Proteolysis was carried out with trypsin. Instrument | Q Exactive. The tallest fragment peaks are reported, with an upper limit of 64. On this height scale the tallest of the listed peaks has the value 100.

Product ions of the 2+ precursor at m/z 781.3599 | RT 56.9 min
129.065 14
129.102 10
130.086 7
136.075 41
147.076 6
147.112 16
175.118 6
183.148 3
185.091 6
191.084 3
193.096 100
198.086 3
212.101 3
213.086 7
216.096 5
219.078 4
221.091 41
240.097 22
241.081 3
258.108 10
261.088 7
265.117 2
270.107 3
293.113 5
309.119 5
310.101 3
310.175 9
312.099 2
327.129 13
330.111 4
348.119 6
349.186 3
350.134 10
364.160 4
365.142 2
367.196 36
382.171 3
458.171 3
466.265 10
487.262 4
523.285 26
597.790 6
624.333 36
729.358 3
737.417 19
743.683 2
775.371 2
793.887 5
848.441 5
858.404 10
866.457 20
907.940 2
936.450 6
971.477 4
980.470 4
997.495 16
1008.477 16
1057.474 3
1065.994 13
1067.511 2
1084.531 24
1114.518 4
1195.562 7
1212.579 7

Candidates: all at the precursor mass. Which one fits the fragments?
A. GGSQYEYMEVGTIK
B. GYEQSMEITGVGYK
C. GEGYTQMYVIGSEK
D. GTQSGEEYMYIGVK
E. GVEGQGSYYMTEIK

Best fit: B
Matched b and y ions: 1 for A, 13 for B, 1 for C, 1 for D and 1 for E.

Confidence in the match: 0.99
Annotated peaks: 129.102 y1-H2O, 130.086 y1-NH3, 136.075 Y immonium, 147.112 y1, 191.084 internal SM-CO, 193.096 a2, 198.086 internal QS-H2O, 216.096 internal QS, 219.078 internal SM, 221.091 b2, 240.097 internal EQ-H2O, 258.108 internal EQ, 261.088 internal ME, 265.117 internal YE-CO, 293.113 internal YE, 310.175 y2, 330.111 internal SME-H2O, 348.119 internal SME, 349.186 y3-H2O, 350.134 b3, 367.196 y3, 466.265 y4, 523.285 y5, 597.790 y11-H2O 2+, 624.333 y6, 737.417 y7, 848.441 y8-H2O, 866.457 y8, 980.470 y9-NH3, 997.495 y9, 1067.511 y10-NH3, 1084.531 y10, 1195.562 y11-NH3, 1212.579 y11